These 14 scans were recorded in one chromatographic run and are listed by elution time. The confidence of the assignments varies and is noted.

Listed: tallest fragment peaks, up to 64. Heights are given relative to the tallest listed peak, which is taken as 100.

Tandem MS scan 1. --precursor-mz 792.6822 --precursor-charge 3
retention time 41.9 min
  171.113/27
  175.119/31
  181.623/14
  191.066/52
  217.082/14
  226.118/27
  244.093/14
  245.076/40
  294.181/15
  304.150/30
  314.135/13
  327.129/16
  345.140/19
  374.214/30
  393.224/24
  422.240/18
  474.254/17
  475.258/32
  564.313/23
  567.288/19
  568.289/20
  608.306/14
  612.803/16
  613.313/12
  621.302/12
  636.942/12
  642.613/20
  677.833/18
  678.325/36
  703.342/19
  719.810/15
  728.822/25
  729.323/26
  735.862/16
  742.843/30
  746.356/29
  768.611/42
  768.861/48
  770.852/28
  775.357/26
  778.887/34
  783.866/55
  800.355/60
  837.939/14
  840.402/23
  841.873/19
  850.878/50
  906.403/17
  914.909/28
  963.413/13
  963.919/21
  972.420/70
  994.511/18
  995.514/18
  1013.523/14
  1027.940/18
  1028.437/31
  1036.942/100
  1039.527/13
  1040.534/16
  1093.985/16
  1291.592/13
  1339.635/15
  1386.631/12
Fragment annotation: 191.066: y2 +GD | 304.150: y3 +L | 703.342: b6 | 840.402: b7 +H | 621.302: b11(2+) | 678.325: b12(2+) +N | 742.843: b13(2+) +E | 800.355: b14(2+) +D | 850.878: b15(2+) +T | 914.909: b16(2+) +Q | 972.420: b17(2+) +D | 1036.942: b18(2+) +E | 226.118: b2-H2O | 841.873: b15-H2O(2+) | 906.403: b16-NH3(2+) | 963.413: b17-H2O(2+) | 1027.940: b18-H2O(2+) | 1028.437: b18-NH3(2+) | 171.113: int. LG | 217.082: int. DT | 244.093: int. NE | 245.076: int. ED | 327.129: int. DTQ-H2O | 345.140: int. DTQ | 963.919: b17-H2O(2+) isotope
Candidates: {"KDTQMVHSNSLNEDTQDELGD": "99%"}

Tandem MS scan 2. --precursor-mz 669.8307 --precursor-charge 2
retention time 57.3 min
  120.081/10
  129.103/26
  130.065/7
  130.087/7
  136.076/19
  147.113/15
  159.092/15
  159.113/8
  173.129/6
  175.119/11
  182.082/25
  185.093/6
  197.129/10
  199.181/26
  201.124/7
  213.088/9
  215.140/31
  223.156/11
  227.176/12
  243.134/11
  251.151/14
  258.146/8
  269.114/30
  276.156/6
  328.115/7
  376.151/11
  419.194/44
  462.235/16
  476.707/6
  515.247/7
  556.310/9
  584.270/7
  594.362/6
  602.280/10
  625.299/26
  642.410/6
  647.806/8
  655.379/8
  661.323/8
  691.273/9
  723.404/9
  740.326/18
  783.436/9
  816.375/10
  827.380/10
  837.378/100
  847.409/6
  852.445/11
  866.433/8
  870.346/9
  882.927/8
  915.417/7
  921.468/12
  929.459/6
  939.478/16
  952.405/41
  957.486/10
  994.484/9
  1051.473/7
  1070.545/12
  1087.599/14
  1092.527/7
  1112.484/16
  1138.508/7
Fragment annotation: 182.082: y1 +Y | 269.114: y2 +S | 870.346: y7 | 1112.484: y9 +NK | 227.176: b2 +LL | 1070.545: b9 | 199.181: a2 | 661.323: precursor-NH3(2+) | 136.076: imm(Y) | 159.092: imm(W)
Candidates: {"LLNKPC(cam)WSASY": "60%", "another sequence or form": "40%"}

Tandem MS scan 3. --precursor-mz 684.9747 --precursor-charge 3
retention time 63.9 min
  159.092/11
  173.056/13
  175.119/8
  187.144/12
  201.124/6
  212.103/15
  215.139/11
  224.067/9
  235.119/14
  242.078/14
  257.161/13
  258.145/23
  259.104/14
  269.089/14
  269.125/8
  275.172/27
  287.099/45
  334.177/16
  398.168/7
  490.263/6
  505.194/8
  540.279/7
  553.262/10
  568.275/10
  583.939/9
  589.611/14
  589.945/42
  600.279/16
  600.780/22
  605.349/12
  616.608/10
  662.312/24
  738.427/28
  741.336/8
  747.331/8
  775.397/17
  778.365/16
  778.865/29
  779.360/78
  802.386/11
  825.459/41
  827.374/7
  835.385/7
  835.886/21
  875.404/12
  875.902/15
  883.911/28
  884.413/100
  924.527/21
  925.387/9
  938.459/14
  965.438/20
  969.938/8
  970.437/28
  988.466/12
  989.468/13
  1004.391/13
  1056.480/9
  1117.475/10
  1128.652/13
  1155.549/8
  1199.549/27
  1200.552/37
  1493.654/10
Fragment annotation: 275.172: y2 +QK | 553.262: y4 +YD | 779.360: y6 +PE | 965.438: y7 +W | 1199.549: y9 +PH | 600.279: y9(2+) | 778.365: y13(2+) | 835.385: y14(2+) +N | 883.911: y15(2+) +P | 589.611: y15(3+) | 173.056: b2 +N(deam)G | 287.099: b3 +N | 257.161: y2-H2O | 258.145: y2-NH3 | 741.336: y12-NH3(2+) | 875.404: y15-NH3(2+) | 269.089: b3-H2O | 259.104: a3 | 269.125: int. GNP | 398.168: int. PNGE | 505.194: int. PEYD | 568.275: int. PNGEGL | 159.092: imm(W) | 600.780: y9(2+) isotope | 778.865: y13(2+) isotope | 875.902: y15-NH3(2+) isotope | 1200.552: y9 isotope
Candidates: {"N(deam)GNPNGEGLPHWPEYDQK": "85%", "NGN(deam)PNGEGLPHWPEYDQK": "10%"}

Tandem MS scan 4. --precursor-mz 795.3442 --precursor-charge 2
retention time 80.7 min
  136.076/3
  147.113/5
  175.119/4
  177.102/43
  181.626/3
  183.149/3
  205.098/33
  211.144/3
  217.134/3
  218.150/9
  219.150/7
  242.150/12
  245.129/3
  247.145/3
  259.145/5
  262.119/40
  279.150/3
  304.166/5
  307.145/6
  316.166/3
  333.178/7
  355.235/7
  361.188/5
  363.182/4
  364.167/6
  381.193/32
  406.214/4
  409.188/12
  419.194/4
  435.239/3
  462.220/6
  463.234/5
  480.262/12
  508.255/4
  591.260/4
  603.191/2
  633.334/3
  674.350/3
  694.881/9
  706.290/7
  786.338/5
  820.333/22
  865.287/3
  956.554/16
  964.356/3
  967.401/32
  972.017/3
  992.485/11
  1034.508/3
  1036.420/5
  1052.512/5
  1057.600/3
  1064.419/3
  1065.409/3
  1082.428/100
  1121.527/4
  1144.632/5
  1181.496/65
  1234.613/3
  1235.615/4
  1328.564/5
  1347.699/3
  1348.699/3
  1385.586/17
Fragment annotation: 147.113: y1 +K | 218.150: y2 +A | 333.178: y3 +D | 462.220: y4 +E | 591.260: y5 +E | 706.290: y6 +S(fo) | 820.333: y7 +N | 967.401: y8 +F | 1082.428: y9 +D | 1181.496: y10 +V | 1328.564: y11 +F | 1385.586: y12 +G | 205.098: b2 +GF | 262.119: b3 +G | 409.188: b4 +F | 508.255: b5 +V | 1064.419: y9-H2O | 1065.409: y9-NH3 | 177.102: a2 | 381.193: a4 | 480.262: a5 | 786.338: precursor-H2O(2+) | 219.150: int. FV-CO | 247.145: int. FV | 304.166: int. GFV | 419.194: int. GFVD
Candidates: {"GFGFVDFNS(fo)EEDAK": "90%"}

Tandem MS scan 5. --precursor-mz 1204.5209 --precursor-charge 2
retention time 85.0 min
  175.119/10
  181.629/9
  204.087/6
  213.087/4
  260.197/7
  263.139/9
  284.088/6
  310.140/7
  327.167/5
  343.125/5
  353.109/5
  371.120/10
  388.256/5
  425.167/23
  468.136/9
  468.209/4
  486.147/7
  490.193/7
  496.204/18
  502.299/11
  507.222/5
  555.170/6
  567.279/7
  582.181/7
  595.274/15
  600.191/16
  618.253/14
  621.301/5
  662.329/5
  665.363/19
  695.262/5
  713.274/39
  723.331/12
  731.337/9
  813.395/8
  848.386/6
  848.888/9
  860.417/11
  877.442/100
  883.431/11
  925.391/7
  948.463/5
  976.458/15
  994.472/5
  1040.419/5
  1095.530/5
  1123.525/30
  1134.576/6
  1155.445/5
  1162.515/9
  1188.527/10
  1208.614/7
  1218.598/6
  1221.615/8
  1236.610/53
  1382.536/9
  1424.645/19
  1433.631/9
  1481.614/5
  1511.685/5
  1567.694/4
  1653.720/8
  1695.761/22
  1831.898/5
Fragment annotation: 263.139: y2 +PF | 883.431: y8 | 1424.645: y14 | 1511.685: y15 +S | 1695.761: y17 +PS | 848.386: y17(2+) | 284.088: b3 +EN(-nh3)G | 371.120: b4 +S | 486.147: b5 +D | 600.191: b6 +N | 713.274: b7 +L | 994.472: y9-NH3 | 353.109: b4-H2O | 468.136: b5-H2O | 582.181: b6-H2O | 695.262: b7-H2O | 343.125: a4 | 621.301: int. PLSDHA | 848.888: y17(2+) isotope
Candidates: {"EN(-nh3)GSDNLPSSPGSGDQPLSDHAPF": "40%", "another sequence or form": "60%"}

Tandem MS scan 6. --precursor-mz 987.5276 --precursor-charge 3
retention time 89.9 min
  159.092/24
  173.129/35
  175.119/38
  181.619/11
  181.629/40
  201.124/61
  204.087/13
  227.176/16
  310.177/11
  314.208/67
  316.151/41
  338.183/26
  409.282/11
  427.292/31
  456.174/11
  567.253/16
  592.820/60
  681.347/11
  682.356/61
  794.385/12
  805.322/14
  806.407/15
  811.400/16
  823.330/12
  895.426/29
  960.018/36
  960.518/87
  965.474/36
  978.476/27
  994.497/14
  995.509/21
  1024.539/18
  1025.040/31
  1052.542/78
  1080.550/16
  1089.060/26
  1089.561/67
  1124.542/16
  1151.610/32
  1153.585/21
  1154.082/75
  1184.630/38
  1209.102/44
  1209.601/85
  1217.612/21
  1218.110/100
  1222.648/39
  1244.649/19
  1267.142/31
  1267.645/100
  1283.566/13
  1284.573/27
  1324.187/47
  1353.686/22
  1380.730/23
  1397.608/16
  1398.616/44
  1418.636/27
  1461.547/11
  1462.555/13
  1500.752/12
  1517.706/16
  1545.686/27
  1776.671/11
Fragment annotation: 175.119: y1 +R | 960.018: y16(2+) | 1024.539: y17(2+) +E | 1089.060: y18(2+) +E | 1153.585: y19(2+) +E | 1218.110: y20(2+) +Q(deam) | 1267.645: y21(2+) +V | 1324.187: y22(2+) +L | 1380.730: y23(2+) +L | 201.124: b2 +TV | 314.208: b3 +L | 427.292: b4 +L | 1080.550: y18-NH3(2+) | 1209.102: y20-H2O(2+) | 1209.601: y20-NH3(2+) | 409.282: b4-H2O | 173.129: a2 | 1025.040: y17(2+) isotope
Candidates: {"TVLLVQ(deam)EEEPALEEEEPLLLQRPER": "55%", "TVLLVQEEEPALEEEEPLLLQRPER as its M+1 isotope": "30%", "another sequence or form": "15%"}

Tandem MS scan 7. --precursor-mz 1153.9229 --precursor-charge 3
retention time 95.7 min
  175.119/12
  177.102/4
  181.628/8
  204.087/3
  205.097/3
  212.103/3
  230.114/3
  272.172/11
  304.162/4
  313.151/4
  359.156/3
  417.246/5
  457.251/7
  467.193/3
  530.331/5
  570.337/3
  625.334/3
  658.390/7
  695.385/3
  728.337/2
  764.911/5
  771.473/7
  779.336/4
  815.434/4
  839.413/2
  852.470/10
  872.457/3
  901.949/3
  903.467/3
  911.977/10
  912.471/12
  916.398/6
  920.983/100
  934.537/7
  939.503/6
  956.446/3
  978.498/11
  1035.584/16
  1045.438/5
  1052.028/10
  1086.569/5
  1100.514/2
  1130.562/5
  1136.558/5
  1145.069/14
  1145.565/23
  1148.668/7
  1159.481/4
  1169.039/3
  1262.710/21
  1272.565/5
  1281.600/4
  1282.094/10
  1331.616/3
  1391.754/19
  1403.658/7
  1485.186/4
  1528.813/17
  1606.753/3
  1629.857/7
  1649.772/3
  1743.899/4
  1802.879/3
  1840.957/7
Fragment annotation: 175.119: y1 +R | 272.172: y2 +P | 457.251: y4 +GQ | 570.337: y5 +I | 852.470: y8 +PAN | 939.503: y9 +S | 1086.569: y10 +F | 1606.753: y15 | 1802.879: y17 +PV | 901.949: y17(2+) | 230.114: b2 +QT | 212.103: b2-H2O | 625.334: b6-H2O
Candidates: {"QTNISVMQSPLVGVTTPVTGQSM(ox)FSPANIGQPR as its M+1 isotope": "85%", "another sequence or form": "15%"}

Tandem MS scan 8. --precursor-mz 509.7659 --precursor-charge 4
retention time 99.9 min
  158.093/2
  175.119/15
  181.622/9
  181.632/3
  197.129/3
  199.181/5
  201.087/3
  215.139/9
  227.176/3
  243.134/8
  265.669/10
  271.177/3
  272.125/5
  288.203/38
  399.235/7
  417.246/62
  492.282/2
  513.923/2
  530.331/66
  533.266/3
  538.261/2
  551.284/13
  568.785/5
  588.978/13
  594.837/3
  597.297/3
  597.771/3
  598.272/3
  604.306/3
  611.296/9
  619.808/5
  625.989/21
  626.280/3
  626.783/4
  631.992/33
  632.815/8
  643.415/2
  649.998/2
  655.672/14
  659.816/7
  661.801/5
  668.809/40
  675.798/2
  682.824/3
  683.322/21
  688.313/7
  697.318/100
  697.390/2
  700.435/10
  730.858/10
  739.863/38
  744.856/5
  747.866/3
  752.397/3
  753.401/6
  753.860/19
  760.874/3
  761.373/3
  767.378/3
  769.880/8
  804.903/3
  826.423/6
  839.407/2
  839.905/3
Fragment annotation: 175.119: y1 +R | 288.203: y2 +L | 417.246: y3 +E | 530.331: y4 +I | 265.669: y4(2+) | 643.415: y5 +L | 700.435: y6 +G | 769.880: y15(2+) | 826.423: y16(2+) +I | 272.125: b3 +AAE | 158.093: y1-NH3 | 271.177: y2-NH3 | 399.235: y3-H2O | 760.874: y15-H2O(2+) | 761.373: y15-NH3(2+) | 752.397: b8-H2O
Candidates: {"AAELIANSLATAGDGLIELR plus a calcium ion in place of two protons (+37.947 Da), site not determined": "40%", "another sequence or form": "60%"}

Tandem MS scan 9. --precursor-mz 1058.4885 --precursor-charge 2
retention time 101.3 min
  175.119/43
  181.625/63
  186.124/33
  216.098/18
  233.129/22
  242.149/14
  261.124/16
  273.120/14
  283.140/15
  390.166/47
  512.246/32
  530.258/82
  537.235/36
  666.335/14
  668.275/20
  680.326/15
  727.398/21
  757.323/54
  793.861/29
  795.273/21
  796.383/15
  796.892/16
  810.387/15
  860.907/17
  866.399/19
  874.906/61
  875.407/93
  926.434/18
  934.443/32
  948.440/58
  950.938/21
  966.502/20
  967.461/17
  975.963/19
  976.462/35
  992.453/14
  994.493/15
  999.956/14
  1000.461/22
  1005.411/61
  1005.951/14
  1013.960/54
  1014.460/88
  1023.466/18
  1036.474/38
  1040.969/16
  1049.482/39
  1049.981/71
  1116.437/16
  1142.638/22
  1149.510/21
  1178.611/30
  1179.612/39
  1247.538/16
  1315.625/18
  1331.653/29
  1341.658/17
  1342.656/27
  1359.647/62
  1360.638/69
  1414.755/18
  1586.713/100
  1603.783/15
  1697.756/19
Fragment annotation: 757.323: y6 | 967.461: y8 +PI | 1247.538: y10 +LE(ca) | 1586.713: y13 +PEL | 950.938: y16(2+) +GKE | 216.098: b2 +TN | 273.120: b3 +G | 530.258: b5 +KE | 1149.510: b10 | 1359.647: b12 +PI | 680.326: b12(2+) | 810.387: b14(2+) +PY | 874.906: b15(2+) +E | 948.440: b16(2+) +F | 1013.960: b17(2+) +M | 1116.437: y9-H2O | 1697.756: y14-H2O | 512.246: b5-H2O | 866.399: b15-NH3(2+) | 1331.653: a12 | 1049.482: precursor-H2O(2+) | 1049.981: precursor-NH3(2+) | 186.124: int. GK | 233.129: int. PY-CO | 261.124: int. PY | 390.166: int. PYE | 537.235: int. PYEF | 668.275: int. PYEFM | 875.407: b15(2+) isotope | 1014.460: b17(2+) isotope | 1360.638: b12 isotope
Candidates: {"TNGKEPELLEPIPYEFMA with a calcium ion in place of two protons (+37.947 Da); the site is not settled": "90%"}

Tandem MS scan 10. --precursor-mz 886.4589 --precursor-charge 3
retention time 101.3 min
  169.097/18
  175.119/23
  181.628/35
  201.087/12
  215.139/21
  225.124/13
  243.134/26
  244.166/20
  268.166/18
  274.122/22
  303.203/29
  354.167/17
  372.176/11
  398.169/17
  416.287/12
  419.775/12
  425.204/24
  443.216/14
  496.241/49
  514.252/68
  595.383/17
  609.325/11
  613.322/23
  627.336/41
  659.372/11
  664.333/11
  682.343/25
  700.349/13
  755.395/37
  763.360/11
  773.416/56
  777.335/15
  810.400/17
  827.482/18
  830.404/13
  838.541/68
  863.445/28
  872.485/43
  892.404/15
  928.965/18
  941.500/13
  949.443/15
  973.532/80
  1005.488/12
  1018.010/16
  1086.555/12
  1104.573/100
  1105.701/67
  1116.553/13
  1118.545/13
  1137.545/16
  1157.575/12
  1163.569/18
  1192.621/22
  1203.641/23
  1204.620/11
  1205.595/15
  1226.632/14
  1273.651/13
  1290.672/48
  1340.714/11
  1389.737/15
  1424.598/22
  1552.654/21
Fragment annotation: 303.203: y3 +GVK | 416.287: y4 +I | 659.372: y6 +NE | 773.416: y7 +N | 872.485: y8 +V | 973.532: y9 +T | 1104.573: y10 +M | 1203.641: y11 +V | 1290.672: y12 +S | 1389.737: y13 +V | 243.134: b2 +EL | 372.176: b3 +E | 443.216: b4 +A | 514.252: b5 +A | 627.336: b6 +I | 755.395: b7 +Q | 1086.555: y10-H2O | 1273.651: y12-NH3 | 225.124: b2-H2O | 354.167: b3-H2O | 425.204: b4-H2O | 496.241: b5-H2O | 609.325: b6-H2O | 1137.545: b11-H2O | 215.139: a2 | 201.087: int. EA | 613.322: int. PDTSLV
Candidates: {"ELEAAIQPDTSLVSVMTVNNEIGVK": "90%"}

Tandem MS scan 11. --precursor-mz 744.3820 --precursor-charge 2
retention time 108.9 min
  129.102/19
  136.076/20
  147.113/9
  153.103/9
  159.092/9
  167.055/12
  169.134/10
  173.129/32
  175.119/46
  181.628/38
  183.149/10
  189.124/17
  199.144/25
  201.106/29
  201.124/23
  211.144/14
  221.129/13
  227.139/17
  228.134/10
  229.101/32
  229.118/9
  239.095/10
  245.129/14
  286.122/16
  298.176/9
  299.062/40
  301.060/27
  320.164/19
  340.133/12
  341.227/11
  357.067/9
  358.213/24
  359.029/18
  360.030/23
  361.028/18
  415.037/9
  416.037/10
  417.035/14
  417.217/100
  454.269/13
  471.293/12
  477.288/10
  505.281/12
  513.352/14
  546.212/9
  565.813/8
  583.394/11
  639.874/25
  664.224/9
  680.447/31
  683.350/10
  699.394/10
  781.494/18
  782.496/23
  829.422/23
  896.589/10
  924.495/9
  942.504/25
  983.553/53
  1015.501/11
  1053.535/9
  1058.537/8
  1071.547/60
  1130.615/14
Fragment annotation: 189.124: y2 +GL | 320.164: y3 +M | 417.217: y4 +P | 829.422: b10 | 942.504: b11 +I | 1071.547: b12 +E | 683.350: b8-H2O | 924.495: b11-H2O | 1053.535: b12-H2O | 228.134: int. LGG | 286.122: int. PMG
Candidates: {"APALGGSFAGIEPMGL": "90%"}

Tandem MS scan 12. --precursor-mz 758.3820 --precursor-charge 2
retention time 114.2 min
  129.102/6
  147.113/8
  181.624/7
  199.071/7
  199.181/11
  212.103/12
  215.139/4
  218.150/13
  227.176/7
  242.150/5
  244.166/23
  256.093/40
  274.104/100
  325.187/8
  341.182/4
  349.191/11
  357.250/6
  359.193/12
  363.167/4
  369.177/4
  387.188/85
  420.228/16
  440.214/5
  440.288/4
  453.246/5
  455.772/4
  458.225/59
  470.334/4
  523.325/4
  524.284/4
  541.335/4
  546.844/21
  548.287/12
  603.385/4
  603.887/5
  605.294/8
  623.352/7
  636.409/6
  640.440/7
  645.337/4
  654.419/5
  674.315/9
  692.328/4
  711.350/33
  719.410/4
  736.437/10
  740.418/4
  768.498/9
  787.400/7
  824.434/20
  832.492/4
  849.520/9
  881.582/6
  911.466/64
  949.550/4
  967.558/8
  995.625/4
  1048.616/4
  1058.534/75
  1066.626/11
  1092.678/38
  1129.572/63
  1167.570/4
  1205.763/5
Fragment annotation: 147.113: y1 +K | 218.150: y2 +A | 349.191: y3 +M | 420.228: y4 +A | 548.287: y5 +Q | 711.350: y6 +Y | 824.434: y7 +L | 911.466: y8 +S | 1058.534: y9 +F | 1129.572: y10 +A | 274.104: b3 +(fo)-STG | 387.188: b4 +L | 458.225: b5 +A | 605.294: b6 +F | 692.328: b7 +S | 1167.570: b11 | 129.102: y1-H2O | 199.071: b2-H2O | 256.093: b3-H2O | 369.177: b4-H2O | 440.214: b5-H2O | 674.315: b7-H2O | 787.400: b8-H2O | 359.193: a4 | 242.150: int. GLA | 363.167: int. YQA
Candidates: {"(fo)-STGLAFSLYQAMAK": "65%", "S(fo)TGLAFSLYQAMAK": "15%", "ST(fo)GLAFSLYQAMAK": "10%"}

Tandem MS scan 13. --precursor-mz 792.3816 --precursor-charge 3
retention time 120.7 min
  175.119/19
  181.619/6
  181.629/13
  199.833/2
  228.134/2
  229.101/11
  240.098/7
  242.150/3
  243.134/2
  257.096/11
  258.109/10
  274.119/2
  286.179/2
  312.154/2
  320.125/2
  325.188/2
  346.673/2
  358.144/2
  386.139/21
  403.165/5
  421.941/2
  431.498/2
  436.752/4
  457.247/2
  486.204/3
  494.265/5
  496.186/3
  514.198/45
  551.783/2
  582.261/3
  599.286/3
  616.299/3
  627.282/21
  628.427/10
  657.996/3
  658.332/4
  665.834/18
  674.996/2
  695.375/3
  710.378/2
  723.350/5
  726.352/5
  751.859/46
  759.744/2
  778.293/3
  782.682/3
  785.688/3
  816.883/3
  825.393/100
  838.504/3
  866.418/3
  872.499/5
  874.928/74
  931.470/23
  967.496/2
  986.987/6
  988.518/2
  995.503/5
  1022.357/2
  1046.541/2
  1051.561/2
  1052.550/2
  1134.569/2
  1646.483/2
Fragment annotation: 175.119: y1 +R | 628.427: y5 | 872.499: y7 +ED | 436.752: y7(2+) | 494.265: y8(2+) +D | 551.783: y9(2+) +D | 616.299: y10(2+) +E | 665.834: y11(2+) +V | 723.350: y12(2+) +D | 751.859: y13(2+) +G | 825.393: y14(2+) +F | 874.928: y15(2+) +V | 931.470: y16(2+) +L | 995.503: y17(2+) +Q | 257.096: b2 +C(pyrocam)L | 386.139: b3 +E | 514.198: b4 +Q | 627.282: b5 +L | 726.352: b6 +V | 816.883: y14-NH3(2+) | 866.418: y15-NH3(2+) | 986.987: y17-NH3(2+) | 496.186: b4-H2O | 229.101: a2 | 358.144: a3 | 486.204: a4 | 599.286: a5 | 240.098: int. EQ-H2O | 242.150: int. QL | 243.134: int. LE | 258.109: int. EQ | 320.125: int. FGD
Candidates: {"C(pyrocam)LEQLVFGDVEDDEDALLRR": "75%", "another sequence or form": "25%"}

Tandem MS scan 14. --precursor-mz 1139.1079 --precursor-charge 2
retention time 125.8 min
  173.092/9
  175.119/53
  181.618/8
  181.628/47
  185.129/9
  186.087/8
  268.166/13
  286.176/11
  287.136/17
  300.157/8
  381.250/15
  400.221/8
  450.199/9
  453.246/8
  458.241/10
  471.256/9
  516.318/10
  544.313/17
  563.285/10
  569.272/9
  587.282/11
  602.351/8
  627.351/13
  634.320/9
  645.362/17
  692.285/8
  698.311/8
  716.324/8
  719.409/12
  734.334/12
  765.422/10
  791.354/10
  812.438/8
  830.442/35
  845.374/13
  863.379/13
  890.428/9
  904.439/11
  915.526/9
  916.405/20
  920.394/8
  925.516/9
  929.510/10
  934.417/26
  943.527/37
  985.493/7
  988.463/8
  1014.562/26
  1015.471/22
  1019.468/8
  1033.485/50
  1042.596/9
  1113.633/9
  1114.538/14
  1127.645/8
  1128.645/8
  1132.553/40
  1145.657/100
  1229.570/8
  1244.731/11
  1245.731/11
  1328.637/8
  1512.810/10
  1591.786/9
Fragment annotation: 602.351: y6 | 765.422: y7 +Y | 1145.657: y11 | 1244.731: y12 +V | 300.157: b3 +ELG | 734.334: b7 | 863.379: b8 +E | 934.417: b9 +A | 1033.485: b10 +V | 1132.553: b11 +V | 1512.810: b15 | 185.129: y2-H2O | 1127.645: y11-H2O | 587.282: b6-H2O | 716.324: b7-H2O | 845.374: b8-H2O | 916.405: b9-H2O | 1015.471: b10-H2O | 1114.538: b11-H2O | 268.166: int. PLG | 287.136: int. TGQ | 381.250: int. PLGL | 400.221: int. TGQL | 450.199: int. YTGQ | 544.313: int. PLGLY | 645.362: int. PLGLYT | 1128.645: y11-H2O isotope | 1245.731: y12 isotope
Candidates: {"ELGGFTEEAVVPLGLYTGQLAL": "90%"}

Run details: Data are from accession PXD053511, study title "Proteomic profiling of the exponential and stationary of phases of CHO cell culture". Species of origin: Cricetulus griseus. Digestion protease: trypsin. MS/MS on Orbitrap Eclipse, fragmentation by HCD.